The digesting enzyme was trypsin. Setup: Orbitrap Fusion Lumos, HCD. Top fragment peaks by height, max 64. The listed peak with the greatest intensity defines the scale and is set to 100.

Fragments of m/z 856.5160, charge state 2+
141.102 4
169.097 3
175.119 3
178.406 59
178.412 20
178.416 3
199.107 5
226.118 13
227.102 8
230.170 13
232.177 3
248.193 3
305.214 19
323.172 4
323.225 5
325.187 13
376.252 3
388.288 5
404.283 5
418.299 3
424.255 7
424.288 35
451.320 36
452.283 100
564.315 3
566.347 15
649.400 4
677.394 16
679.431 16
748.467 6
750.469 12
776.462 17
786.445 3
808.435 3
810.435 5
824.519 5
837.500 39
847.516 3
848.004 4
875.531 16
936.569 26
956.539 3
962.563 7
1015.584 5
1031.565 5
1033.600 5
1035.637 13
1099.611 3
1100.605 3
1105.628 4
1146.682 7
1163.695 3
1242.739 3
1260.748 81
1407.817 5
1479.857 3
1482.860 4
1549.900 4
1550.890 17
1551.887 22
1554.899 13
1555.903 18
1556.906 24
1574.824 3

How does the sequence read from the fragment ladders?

The neutral mass of the precursor (m/z 856.5160, 2+) is 1711.017 Da.

The y series goes from the C-terminus, and its starting value is water plus a proton (19.018):
y1 451.320: +432.302 = K(+304.21)
y2 566.347: +115.027 = D
y3 679.431: +113.084 = L/I
y4 750.469: +71.038 = A
y5 837.500: +87.031 = S
y6 936.569: +99.069 = V
y7 1035.637: +99.068 = V
y8 1163.695: +128.058 = Q
y9 1260.748: +97.053 = P
MH+ exceeds the last y ion by 451.28, corresponding to F with the terminal +304.21

b ions: N-terminus first, starting mass one proton (1.007):
b1 452.283: +451.276 = F with the terminal +304.21
b3 677.394: +225.111 = a mass that would fit P + Q
b4 776.462: +99.068 = V
b5 875.531: +99.069 = V
b6 962.563: +87.032 = S
b7 1033.600: +71.037 = A
b8 1146.682: +113.082 = L/I
Gap between the last b ion and the whole peptide (MH+, less water): 547.33 = a mass that would fit D + K(+304.21)

Answer: the peptide is (tmtpro)-FPQVVSALDK(tmtpro), with calculated mass 1711.017 Da. Caveat: nothing in these steps tells L from I.

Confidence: 99%
Matched peaks: 226.118 -> int PQ, 305.214 -> tag ion, 325.187 -> int PQV, 424.255 -> int PQVV, 424.288 -> a1+, 451.320 -> y1+, 452.283 -> b1+, 566.347 -> y2+, 649.400 -> a3+, 677.394 -> b3+, 679.431 -> y3+, 748.467 -> a4+, 750.469 -> y4+, 776.462 -> b4+, 837.500 -> y5+, 847.516 -> p-H2O++, 848.004 -> p-NH3++, 875.531 -> b5+, 936.569 -> y6+, 962.563 -> b6+, 1015.584 -> b7-H2O+, 1033.600 -> b7+, 1035.637 -> y7+, 1146.682 -> b8+, 1163.695 -> y8+, 1242.739 -> y9-H2O+, 1260.748 -> y9+